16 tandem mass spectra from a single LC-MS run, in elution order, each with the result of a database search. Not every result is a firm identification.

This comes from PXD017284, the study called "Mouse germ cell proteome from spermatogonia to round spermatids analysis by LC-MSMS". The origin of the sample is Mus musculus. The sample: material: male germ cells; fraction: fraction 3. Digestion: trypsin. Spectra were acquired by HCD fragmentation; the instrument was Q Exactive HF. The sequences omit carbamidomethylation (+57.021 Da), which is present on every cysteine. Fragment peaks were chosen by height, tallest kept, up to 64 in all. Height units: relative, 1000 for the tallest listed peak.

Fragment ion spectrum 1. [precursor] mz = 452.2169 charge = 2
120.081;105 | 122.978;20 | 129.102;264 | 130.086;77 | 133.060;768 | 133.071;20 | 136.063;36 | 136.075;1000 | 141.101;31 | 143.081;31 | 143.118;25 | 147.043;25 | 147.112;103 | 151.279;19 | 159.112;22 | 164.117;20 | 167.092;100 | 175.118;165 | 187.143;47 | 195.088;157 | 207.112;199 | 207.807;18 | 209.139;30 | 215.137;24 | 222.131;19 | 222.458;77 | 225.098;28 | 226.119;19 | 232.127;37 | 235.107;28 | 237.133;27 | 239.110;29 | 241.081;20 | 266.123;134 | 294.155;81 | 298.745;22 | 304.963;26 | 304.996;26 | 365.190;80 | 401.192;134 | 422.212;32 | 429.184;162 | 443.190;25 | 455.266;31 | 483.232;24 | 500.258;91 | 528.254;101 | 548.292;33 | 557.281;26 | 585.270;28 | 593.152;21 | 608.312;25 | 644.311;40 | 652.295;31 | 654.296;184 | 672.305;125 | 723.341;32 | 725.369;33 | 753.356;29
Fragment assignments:
y1: 133.060
Y immonium: 136.075
int GH-CO: 167.092
int GH: 195.088
a2: 207.112
int HV-CO: 209.139
y2: 232.127
b2: 235.107
int HV: 237.133
int AGH: 266.123
int GHV: 294.155
int AGHV: 365.190
a4: 401.192
b4: 429.184
a5: 500.258
b5: 528.254
a6: 557.281
b6: 585.270
a7: 644.311
y7-NH3: 652.295
b7-H2O: 654.296
b7: 672.305
y8-NH3: 723.341
b8-H2O: 753.356
Sequences that fit:
1) YAGHVGSVN - confident

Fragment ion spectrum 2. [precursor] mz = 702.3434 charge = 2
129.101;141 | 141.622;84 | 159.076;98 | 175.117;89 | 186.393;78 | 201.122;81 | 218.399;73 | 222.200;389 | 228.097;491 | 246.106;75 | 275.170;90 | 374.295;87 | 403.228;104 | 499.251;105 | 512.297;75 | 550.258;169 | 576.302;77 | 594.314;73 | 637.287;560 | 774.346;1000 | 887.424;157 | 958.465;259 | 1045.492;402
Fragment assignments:
b2: 159.076
y1: 175.117
int SL: 201.122
b3-H2O: 228.097
b3: 246.106
b6-H2O: 499.251
y6: 550.258
y7: 637.287
y8: 774.346
y9: 887.424
y10: 958.465
y11: 1045.492
Sequences that fit:
1) GTSLSAIHSSGSSGR - confident

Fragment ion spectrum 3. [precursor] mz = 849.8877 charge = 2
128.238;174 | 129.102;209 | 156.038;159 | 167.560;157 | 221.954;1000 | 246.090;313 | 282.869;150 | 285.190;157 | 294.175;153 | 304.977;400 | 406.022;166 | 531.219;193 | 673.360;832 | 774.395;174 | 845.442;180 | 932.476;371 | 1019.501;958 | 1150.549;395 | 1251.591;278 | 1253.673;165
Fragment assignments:
b2: 246.090
b5-H2O: 531.219
y6: 673.360
y7: 774.395
y8: 845.442
y9: 932.476
y10: 1019.501
y11: 1150.549
y12: 1251.591
Sequences that fit:
1) MNTTTMSSATPNSSIR - confident

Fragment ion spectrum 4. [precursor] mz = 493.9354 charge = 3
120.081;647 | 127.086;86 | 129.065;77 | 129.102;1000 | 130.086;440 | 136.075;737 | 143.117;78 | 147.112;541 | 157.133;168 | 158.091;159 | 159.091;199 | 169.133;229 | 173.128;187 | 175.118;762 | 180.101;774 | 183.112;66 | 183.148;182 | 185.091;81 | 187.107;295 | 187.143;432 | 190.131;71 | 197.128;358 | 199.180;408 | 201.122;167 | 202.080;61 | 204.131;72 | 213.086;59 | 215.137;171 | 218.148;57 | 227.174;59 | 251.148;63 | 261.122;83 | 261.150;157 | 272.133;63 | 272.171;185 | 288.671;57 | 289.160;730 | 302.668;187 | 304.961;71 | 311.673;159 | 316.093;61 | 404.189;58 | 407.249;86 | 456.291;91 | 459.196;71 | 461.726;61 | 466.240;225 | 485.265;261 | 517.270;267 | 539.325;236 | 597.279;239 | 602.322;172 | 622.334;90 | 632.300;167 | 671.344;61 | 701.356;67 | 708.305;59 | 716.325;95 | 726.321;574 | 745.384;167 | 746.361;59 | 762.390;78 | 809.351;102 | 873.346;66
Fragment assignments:
b2-NH3++: 127.086
y1-NH3: 158.091
y1: 175.118
b3++: 204.131
b4++: 261.150
y2-NH3: 272.133
y2: 289.160
b5-H2O++: 302.668
b5++: 311.673
y3: 404.189
b3: 407.249
int LHNT: 466.240
y4: 517.270
b5: 622.334
y5: 632.300
y6: 745.384
Sequences that fit:
1) RLHNTIIDIN(+0.98)NR - confident

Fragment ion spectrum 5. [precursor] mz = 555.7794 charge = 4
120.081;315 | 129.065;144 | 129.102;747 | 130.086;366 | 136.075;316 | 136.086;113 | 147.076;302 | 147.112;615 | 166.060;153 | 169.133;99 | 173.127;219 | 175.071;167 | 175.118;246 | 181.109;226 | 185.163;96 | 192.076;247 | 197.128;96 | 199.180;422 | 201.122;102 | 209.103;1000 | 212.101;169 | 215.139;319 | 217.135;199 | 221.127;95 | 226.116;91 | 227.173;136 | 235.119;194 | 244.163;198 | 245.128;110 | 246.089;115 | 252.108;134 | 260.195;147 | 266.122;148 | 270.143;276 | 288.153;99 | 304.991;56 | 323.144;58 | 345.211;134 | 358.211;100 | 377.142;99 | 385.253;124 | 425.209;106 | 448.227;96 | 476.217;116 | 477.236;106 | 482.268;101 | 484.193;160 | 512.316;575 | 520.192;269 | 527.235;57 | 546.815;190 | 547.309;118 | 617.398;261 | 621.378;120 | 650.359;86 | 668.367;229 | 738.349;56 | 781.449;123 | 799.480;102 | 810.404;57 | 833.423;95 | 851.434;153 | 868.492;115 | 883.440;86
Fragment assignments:
y1-H2O: 129.102
y1-NH3: 130.086
a2: 147.076
y1: 147.112
b2: 175.071
y2: 244.163
b3-H2O: 270.143
b3: 288.153
y3: 345.211
int LIM: 358.211
int SVHT: 425.209
y4: 482.268
y6-H2O: 650.359
y6: 668.367
y7: 781.449
Sequences that fit:
1) SSLIMNPHASTN(+0.98)GQLSVHTPK - possible
2) SSLIMN(+0.98)PHASTNGQLSVHTPK - unlikely

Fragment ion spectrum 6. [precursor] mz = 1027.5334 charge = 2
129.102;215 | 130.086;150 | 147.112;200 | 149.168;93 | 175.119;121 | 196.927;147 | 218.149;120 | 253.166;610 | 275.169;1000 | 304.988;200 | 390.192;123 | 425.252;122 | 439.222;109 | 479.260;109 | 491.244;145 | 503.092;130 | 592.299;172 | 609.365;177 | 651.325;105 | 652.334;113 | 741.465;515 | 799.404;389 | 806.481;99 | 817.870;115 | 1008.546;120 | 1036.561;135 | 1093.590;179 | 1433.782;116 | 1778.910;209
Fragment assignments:
y1-H2O: 129.102
y1-NH3: 130.086
y1: 147.112
y2: 218.149
b2-NH3: 253.166
y3: 275.169
y4: 390.192
y5: 491.244
y6: 592.299
b5: 609.365
b10: 1036.561
b11: 1093.590
b18: 1778.910
Sequences that fit:
1) IRPLEGPAMAGPASITTDGAK via the M+1 peak - probable

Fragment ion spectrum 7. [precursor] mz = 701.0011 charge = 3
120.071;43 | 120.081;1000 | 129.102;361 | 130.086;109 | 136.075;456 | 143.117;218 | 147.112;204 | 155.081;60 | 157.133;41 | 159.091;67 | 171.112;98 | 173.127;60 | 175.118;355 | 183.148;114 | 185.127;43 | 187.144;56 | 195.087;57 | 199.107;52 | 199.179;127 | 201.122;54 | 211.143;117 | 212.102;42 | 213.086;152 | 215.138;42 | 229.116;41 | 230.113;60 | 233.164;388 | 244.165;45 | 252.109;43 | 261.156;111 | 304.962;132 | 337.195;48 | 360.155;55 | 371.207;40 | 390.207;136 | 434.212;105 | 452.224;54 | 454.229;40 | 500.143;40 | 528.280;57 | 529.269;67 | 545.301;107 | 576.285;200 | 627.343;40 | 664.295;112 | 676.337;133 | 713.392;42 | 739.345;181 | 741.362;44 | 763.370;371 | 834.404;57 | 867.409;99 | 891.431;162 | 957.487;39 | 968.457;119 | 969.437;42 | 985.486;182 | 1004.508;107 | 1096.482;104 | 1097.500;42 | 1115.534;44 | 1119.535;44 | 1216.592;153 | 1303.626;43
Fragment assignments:
F immonium: 120.081
Y immonium: 136.075
W immonium: 159.091
int VT-CO: 173.127
y1: 175.118
int VT: 201.122
int TQ-H2O: 212.102
int EV: 229.116
int TQ: 230.113
y3: 390.207
y6++: 434.212
b4: 528.280
y4: 576.285
b5: 627.343
y5: 739.345
b12++: 763.370
y6: 867.409
y7: 968.457
b8-NH3: 969.437
y8-H2O: 1097.500
y8: 1115.534
b10-H2O: 1216.592
Sequences that fit:
1) IREEVTQ(+0.98)EFTQYWSQR - possible
2) IREEVTQEFTQYWSQR via the M+1 peak - unlikely
3) IREEVTQEFTQ(+0.98)YWSQR - unlikely

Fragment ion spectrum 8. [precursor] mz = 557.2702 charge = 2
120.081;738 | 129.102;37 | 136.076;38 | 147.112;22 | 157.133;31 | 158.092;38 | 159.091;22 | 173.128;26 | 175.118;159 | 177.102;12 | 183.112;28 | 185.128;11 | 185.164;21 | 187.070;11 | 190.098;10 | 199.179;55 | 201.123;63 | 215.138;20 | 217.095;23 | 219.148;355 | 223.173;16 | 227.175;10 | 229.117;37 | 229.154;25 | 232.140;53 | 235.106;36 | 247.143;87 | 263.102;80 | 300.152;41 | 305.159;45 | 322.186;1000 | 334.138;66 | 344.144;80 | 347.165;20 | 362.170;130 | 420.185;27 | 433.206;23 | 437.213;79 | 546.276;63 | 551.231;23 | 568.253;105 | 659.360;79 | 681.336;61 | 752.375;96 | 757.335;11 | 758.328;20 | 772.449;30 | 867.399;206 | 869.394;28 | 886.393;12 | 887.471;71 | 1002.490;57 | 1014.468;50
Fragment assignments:
F immonium: 120.081
int AI-CO: 157.133
y1-NH3: 158.092
y1: 175.118
int AI: 185.128
int DA: 187.070
a2: 219.148
int FD-CO: 235.106
b2: 247.143
int FD: 263.102
int DAI: 300.152
y2-NH3: 305.159
y2: 322.186
int FDA: 334.138
b3: 362.170
y3-NH3: 420.185
b4: 433.206
y3: 437.213
y4-NH3: 551.231
y4: 568.253
y5: 681.336
y6: 752.375
y7: 867.399
y8: 1014.468
Sequences that fit:
1) VFDAIMN(+0.98)FR - confident

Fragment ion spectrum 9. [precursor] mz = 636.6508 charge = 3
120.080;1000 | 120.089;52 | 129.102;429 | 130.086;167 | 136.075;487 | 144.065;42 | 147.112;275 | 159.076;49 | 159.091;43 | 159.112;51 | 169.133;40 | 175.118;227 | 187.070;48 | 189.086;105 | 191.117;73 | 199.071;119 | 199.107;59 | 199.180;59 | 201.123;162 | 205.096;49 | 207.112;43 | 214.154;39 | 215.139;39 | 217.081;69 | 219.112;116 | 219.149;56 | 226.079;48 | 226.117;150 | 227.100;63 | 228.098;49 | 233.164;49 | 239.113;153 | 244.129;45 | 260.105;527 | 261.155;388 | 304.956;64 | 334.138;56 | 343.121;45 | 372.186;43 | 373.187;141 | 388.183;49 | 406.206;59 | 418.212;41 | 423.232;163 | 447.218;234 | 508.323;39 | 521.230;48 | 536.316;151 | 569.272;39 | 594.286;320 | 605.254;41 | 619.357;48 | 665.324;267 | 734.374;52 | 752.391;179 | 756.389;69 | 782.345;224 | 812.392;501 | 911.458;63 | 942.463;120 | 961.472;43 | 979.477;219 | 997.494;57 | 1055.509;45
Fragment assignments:
F immonium: 120.080
y1-H2O: 129.102
y1-NH3: 130.086
y1: 147.112
int TG: 159.076
int GE: 187.070
int TD-CO: 189.086
int FA-CO: 191.117
int TD-H2O: 199.071
int FG: 205.096
int TL: 215.139
int TD: 217.081
int FA: 219.112
b2: 239.113
y2-NH3: 244.129
y2: 261.155
int FGE: 334.138
y3-H2O: 372.186
b4: 423.232
y4: 447.218
a5: 508.323
b5: 536.316
y5: 594.286
b6-H2O: 619.357
y6: 665.324
b7-H2O: 734.374
b7: 752.391
y7: 812.392
y8: 911.458
b10-H2O: 979.477
b10: 997.494
y10: 1055.509
Sequences that fit:
1) HTLALTDTGSVFAFGENK - confident

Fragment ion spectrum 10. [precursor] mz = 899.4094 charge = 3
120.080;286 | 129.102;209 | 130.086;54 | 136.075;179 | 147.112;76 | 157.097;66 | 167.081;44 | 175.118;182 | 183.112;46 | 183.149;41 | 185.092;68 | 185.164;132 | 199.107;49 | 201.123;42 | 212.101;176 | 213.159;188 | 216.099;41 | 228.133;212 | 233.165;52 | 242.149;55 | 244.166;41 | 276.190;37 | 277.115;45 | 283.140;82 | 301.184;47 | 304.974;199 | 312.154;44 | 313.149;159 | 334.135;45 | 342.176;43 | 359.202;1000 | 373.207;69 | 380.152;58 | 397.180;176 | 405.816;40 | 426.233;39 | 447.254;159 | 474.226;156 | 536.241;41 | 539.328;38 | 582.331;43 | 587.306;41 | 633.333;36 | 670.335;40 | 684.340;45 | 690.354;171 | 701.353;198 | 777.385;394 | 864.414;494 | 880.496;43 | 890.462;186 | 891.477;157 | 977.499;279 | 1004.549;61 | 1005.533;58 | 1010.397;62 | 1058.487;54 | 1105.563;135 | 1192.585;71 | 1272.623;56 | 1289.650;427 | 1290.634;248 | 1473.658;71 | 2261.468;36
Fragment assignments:
F immonium: 120.080
Y immonium: 136.075
int PS-CO: 157.097
int PS-H2O: 167.081
y1: 175.118
int PS: 185.092
int TP: 199.107
int PN: 212.101
int SQ: 216.099
b3: 228.133
int QI: 242.149
int FE: 277.115
int PNA: 283.140
int TPN: 313.149
int FEG: 334.135
y3-NH3: 342.176
y3: 359.202
int PNAN: 397.180
int PSQI: 426.233
y4: 474.226
y5: 587.306
y6: 701.353
y7: 864.414
y8: 977.499
b10: 1010.397
y9: 1105.563
y10: 1192.585
y11-NH3: 1272.623
y11: 1289.650
Sequences that fit:
1) GAVFEGCGMTPNANPSQIYNIDPSR via the M+1 peak - confident

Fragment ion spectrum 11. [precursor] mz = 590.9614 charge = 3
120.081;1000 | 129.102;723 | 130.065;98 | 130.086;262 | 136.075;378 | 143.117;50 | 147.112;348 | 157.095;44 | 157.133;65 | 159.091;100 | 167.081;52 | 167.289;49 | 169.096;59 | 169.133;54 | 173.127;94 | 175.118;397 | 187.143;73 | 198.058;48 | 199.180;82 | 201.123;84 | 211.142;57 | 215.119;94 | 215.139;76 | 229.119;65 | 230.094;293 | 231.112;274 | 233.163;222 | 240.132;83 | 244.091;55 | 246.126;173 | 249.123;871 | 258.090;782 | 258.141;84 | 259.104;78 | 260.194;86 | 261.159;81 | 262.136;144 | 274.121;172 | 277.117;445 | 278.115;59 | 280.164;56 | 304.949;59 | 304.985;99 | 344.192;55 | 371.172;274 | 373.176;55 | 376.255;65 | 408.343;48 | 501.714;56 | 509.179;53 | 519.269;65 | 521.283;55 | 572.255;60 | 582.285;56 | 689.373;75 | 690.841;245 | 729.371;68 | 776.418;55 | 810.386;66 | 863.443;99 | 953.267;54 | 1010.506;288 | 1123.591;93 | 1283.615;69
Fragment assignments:
F immonium: 120.081
y1-H2O: 129.102
y1-NH3: 130.086
y1: 147.112
int IP: 211.142
int PC-CO: 230.094
int FI-CO: 233.163
int KE-H2O: 240.132
int CI-CO: 246.126
a2: 249.123
int PC: 258.090
int KE: 258.141
b2-H2O: 259.104
int FI: 261.159
y2: 262.136
int CI: 274.121
b2: 277.117
int IPC: 371.172
y3-H2O: 373.176
y4: 519.269
y6: 689.373
y12++: 690.841
y7: 776.418
y8: 863.443
y9: 1010.506
y10: 1123.591
y11: 1283.615
Sequences that fit:
1) EFIPCIFSSGIKEDK via the M+1 peak - confident

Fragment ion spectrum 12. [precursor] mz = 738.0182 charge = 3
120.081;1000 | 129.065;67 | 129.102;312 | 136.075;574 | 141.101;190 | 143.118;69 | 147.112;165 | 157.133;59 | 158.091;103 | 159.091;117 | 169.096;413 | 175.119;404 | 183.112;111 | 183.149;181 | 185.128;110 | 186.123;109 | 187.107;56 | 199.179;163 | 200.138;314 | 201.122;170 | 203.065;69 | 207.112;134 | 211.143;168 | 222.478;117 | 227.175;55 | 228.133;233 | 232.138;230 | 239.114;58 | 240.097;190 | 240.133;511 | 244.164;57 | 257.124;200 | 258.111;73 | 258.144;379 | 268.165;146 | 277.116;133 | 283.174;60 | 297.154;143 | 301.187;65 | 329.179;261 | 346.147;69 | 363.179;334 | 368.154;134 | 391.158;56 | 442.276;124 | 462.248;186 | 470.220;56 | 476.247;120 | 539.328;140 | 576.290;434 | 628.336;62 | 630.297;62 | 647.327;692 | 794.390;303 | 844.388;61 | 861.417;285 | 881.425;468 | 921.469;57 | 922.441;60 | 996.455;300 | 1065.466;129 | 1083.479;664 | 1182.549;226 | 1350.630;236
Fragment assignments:
F immonium: 120.081
int PA-CO: 141.101
int LA-CO: 157.133
y1-NH3: 158.091
int PA: 169.096
y1: 175.119
int SL-H2O: 183.112
int LA: 185.128
int VS: 187.107
int SL: 201.122
int SD: 203.065
y2: 232.138
b3-H2O: 240.133
int QQ: 257.124
b3: 258.144
int PAV: 268.165
int FE: 277.116
int QPA: 297.154
a4: 301.187
b4: 329.179
y3-NH3: 346.147
y3: 363.179
y4: 462.248
int PAVSD: 470.220
b5: 476.247
y5: 576.290
y6-NH3: 630.297
y6: 647.327
y7: 794.390
b8-NH3: 844.388
b8: 861.417
y8: 881.425
y9: 996.455
y10-H2O: 1065.466
y10: 1083.479
y11: 1182.549
y13: 1350.630
Sequences that fit:
1) GSLAFEQQPAVSDSFANVMGR via the M+1 peak - confident

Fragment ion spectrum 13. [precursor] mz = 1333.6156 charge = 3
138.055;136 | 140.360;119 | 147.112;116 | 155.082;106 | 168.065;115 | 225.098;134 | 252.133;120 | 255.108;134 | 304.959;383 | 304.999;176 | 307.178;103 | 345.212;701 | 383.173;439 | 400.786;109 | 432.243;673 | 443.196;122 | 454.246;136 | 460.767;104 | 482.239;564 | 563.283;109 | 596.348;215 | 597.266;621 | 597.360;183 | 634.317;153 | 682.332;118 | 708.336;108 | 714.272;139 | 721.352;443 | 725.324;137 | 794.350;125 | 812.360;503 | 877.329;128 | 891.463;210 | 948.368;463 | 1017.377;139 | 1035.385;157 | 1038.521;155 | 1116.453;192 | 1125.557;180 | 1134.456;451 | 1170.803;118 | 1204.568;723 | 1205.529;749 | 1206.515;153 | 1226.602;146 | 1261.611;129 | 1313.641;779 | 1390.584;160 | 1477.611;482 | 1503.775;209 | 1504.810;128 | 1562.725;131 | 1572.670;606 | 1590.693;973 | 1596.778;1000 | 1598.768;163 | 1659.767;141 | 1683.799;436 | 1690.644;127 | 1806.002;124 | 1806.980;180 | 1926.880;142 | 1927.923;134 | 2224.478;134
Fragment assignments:
y1: 147.112
int PG: 155.082
b2: 225.098
int PGP: 252.133
y3: 345.212
int PGPM: 383.173
y4: 432.243
int PMVD: 443.196
int PGPMV: 482.239
y5: 563.283
int PGPMVD: 597.266
y6: 634.317
b7: 714.272
y7: 721.352
b8: 877.329
y9: 891.463
b9: 948.368
b10-H2O: 1017.377
b10: 1035.385
y10: 1038.521
b11-H2O: 1116.453
y11: 1125.557
b11: 1134.456
y24++: 1204.568
y12: 1226.602
y13: 1313.641
b14: 1390.584
b15: 1477.611
b16-H2O: 1572.670
b16: 1590.693
y16: 1596.778
y17: 1683.799
y19: 1926.880
Sequences that fit:
1) HSSEESGYASVAGQSLPGPMVDQSPSVSTSFGLSAMSPTK via the M+1 peak - confident

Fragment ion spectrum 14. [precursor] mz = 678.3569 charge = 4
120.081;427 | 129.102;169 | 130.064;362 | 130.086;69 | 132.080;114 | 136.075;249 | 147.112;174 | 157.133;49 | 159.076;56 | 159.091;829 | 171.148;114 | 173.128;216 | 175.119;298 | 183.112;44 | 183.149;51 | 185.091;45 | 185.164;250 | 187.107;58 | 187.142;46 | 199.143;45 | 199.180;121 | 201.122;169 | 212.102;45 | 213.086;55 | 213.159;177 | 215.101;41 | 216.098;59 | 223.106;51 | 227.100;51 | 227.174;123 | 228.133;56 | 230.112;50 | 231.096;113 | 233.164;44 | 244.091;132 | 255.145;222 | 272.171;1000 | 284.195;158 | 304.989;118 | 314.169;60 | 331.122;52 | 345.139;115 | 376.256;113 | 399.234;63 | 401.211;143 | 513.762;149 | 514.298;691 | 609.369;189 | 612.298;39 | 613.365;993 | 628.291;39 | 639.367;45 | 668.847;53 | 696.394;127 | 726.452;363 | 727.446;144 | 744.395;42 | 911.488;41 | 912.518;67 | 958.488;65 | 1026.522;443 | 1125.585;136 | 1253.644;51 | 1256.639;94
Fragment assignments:
W immonium: 159.091
int LS-CO: 173.128
y1: 175.119
int LS-H2O: 183.112
int LV-CO: 185.164
int DV-CO: 187.107
int LS: 201.122
int QT-H2O: 212.102
int TE-H2O: 213.086
int LV: 213.159
int DV: 215.101
int SQ: 216.098
int EP: 227.100
int VQ: 228.133
int QT: 230.112
int TE: 231.096
int QD: 244.091
y2-NH3: 255.145
y2: 272.171
int SQD: 331.122
int TEN: 345.139
b3: 399.234
y3: 401.211
b9++: 513.762
y4: 514.298
b5: 609.369
y5: 613.365
int PLSSQD: 628.291
b12-H2O++: 668.847
b6: 696.394
y6: 726.452
b8: 911.488
y7: 912.518
b9: 1026.522
b10: 1125.585
b11: 1253.644
y10: 1256.639
Sequences that fit:
1) LREPLSSQDVQTVTENWLVLEPR via the M+1 peak - confident

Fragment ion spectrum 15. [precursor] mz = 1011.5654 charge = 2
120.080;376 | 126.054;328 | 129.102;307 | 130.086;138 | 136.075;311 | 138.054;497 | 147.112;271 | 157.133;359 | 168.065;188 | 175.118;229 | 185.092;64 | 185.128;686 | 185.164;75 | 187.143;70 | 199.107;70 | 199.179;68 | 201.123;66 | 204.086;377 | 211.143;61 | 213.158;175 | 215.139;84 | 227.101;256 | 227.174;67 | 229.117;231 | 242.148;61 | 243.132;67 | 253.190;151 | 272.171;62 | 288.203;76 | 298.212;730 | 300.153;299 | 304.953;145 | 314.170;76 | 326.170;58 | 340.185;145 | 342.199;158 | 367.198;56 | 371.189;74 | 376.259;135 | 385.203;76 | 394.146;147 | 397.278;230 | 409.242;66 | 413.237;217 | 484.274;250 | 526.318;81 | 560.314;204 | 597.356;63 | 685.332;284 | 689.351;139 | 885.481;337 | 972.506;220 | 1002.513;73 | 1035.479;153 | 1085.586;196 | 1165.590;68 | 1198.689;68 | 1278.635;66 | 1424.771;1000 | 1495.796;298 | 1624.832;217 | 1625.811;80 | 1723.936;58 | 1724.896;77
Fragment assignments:
y1-H2O: 129.102
y1-NH3: 130.086
Y immonium: 136.075
y1: 147.112
a2: 157.133
int SP: 185.092
b2: 185.128
int IV-CO: 185.164
int PE-CO: 199.107
int LI-CO: 199.179
int LS: 201.123
int IV: 213.158
int EL-CO: 215.139
int PE: 227.101
int LI: 227.174
int VE: 229.117
int EL: 243.132
b3: 298.212
int VEA: 300.153
int PVE: 326.170
int PEL: 340.185
int IVE: 342.199
b4: 397.278
int IVEA: 413.237
b5: 526.318
y4: 560.314
b6: 597.356
y5: 689.351
y7: 885.481
y8: 972.506
y9: 1085.586
y10: 1198.689
y12: 1424.771
y13: 1495.796
y14: 1624.832
y15: 1723.936
Sequences that fit:
1) ALIVEAPELLSPVEHYLK via the M+1 peak - confident

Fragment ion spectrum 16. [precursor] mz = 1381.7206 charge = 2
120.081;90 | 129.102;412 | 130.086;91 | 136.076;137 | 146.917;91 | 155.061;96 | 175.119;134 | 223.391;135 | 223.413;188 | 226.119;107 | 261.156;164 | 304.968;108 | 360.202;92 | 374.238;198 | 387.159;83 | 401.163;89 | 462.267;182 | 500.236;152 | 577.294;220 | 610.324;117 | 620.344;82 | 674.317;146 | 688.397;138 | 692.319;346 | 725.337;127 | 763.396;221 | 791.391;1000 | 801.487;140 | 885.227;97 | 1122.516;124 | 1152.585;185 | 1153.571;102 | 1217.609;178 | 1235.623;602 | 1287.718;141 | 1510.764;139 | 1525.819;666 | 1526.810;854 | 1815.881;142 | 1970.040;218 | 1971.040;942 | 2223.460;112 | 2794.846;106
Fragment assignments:
F immonium: 120.081
y1-H2O: 129.102
y1-NH3: 130.086
Y immonium: 136.076
y2: 261.156
y3: 374.238
int AVDD: 401.163
b4: 462.267
b5: 577.294
b6-H2O: 674.317
y6: 688.397
b6: 692.319
a7: 763.396
b7: 791.391
y7: 801.487
b11-H2O: 1217.609
b11: 1235.623
y15: 1525.819
y15 isotope: 1526.810
y19: 1970.040
y19 isotope: 1971.040
Sequences that fit:
1) KYAVDDVPFSIPAAAEVADLSNIINK via the M+2 peak - probable